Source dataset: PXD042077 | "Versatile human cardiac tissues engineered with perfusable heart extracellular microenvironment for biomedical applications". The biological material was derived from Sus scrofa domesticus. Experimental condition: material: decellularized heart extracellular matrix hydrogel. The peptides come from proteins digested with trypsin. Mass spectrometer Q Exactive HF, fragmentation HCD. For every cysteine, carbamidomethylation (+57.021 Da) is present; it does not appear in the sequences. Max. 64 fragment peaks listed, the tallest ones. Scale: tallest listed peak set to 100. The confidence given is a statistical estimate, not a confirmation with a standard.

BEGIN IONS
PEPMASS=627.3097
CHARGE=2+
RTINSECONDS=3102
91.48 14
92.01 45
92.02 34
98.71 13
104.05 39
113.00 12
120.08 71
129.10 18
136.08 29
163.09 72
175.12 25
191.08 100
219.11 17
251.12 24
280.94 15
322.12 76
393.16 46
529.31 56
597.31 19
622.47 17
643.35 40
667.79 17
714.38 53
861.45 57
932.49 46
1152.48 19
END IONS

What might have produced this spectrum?
[Carbamyl]-FMAFANPLSGR [fairly high]

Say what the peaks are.
y1 = 175.12, y5 = 529.31, y6 = 643.35, y7 = 714.38, y8 = 861.45, y9 = 932.49, b1 = 191.08, b2 = 322.12, b3 = 393.16, a1 = 163.09, internal AF = 219.11, immonium M = 104.05, immonium F = 120.08

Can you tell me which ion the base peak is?
You are looking at b1 at m/z 191.08, which corresponds to the first residue (F), charge 1+.

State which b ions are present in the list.
b1, b2 and b3.

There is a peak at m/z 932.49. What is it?
The annotation at m/z 932.49 is y9, which stands for the last 9 residues (AFANPLSGR), charge 1+.